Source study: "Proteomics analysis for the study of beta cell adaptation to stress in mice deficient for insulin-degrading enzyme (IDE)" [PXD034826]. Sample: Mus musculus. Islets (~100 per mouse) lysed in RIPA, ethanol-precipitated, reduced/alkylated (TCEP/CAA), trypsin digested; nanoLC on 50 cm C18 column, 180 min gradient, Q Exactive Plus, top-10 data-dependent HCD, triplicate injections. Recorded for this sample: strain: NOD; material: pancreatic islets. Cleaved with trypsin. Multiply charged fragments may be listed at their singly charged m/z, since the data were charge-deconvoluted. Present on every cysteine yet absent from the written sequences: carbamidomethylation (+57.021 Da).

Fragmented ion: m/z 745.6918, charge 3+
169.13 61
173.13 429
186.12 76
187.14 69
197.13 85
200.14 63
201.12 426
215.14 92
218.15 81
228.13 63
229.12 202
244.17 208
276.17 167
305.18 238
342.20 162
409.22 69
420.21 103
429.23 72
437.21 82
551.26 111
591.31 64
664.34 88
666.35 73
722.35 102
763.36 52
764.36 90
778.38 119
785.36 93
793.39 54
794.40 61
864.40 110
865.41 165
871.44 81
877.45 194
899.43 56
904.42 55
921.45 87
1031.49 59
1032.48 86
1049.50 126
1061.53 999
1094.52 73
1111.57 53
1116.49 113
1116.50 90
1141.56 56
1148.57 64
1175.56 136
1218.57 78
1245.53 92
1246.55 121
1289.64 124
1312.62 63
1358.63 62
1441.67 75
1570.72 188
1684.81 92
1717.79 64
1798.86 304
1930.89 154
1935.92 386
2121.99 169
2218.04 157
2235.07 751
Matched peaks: y2 +AK 218.15, y3 +S 305.18, y4 +D 420.21, y6 +FV 666.35, y7 +Q 794.40, y10 +GNE 1094.52, y11 +E(na) 1245.53, y12 +L 1358.63, y15 +INV 1684.81, y16 +N 1798.86, y17 +H 1935.92, y19 +GE 2121.99, b4 437.21, b5 +N 551.26, b6 +I 664.34, b7 +N 778.38, b8 +V 877.45, b10 +LE(na) 1141.56, b12 +GN 1312.62, b13 +E 1441.67, b14²⁺ +Q 785.36, b17 +FVD 1930.89, y2-H2O 200.14, y2-NH3 201.12, b16-H2O²⁺ 899.43, a4 409.22, precursor 2235.07
Plausible peptides:
1) LGEHNINVLEGNEQFVDSAK with a sodium ion in place of a proton (+21.982 Da) (unlocalised) 0.90
Source protein: Anionic trypsin-2 (Prss2, P07146)
Taxon: Mus musculus